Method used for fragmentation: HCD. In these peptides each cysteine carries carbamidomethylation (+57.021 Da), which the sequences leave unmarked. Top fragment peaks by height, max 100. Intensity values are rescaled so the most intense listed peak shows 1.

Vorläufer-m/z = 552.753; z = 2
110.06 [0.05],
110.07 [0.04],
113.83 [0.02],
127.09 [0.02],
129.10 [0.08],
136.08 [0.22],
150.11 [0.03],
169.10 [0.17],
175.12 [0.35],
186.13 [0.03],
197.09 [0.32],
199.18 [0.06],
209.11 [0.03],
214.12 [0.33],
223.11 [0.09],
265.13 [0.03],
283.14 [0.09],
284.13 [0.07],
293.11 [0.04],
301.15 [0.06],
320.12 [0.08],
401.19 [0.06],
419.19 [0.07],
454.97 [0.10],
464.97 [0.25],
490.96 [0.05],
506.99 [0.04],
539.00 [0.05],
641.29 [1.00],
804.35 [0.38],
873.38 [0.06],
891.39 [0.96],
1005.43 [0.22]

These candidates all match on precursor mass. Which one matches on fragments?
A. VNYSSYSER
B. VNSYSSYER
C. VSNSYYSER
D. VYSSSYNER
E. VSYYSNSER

B, namely VNSYSSYER.

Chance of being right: 99%
Fragment matches:
136.08  immonium Y
175.12  y1
186.13  a2
197.09  b2-NH3
214.12  b2
283.14  b3-H2O
284.13  b3-NH3
293.11  int(YE)
301.15  b3
641.29  y5
804.35  y6
873.38  y7-H2O
891.39  y7
1005.43  y8